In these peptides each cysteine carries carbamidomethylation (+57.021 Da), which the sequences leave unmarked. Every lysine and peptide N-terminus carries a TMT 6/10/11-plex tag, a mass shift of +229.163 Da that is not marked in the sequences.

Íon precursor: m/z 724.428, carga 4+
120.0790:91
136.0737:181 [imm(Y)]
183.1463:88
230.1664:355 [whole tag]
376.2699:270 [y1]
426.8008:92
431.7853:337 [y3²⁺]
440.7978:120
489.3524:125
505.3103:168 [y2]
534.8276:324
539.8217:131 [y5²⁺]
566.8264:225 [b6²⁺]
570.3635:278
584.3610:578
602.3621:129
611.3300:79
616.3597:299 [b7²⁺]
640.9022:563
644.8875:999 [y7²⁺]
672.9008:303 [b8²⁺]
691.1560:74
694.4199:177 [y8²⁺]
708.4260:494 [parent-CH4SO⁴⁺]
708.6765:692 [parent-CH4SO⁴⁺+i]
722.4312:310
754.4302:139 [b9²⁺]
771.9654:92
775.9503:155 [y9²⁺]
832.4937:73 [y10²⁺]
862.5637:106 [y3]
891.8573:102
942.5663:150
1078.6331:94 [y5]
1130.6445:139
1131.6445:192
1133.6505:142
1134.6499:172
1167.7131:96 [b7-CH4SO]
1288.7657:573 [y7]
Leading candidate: M[+15.9949]KPLMGVIYVPLTDKEK (prob. 0.65); else MKPLM[+15.9949]GVIYVPLTDKEK (prob. 0.30)
These differ only in where the modification sits.
Taxon: Mus musculus

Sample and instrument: This sample is of Mus musculus origin. Sample details: run type: fraction series; material: striatum; mixed conditions: vehicle + L-dopa and sitagliptin + L-dopa; fraction: fraction 07. Peptides were produced with trypsin as the protease. Note that the data were acquired on Orbitrap Exploris 240 with HCD fragmentation.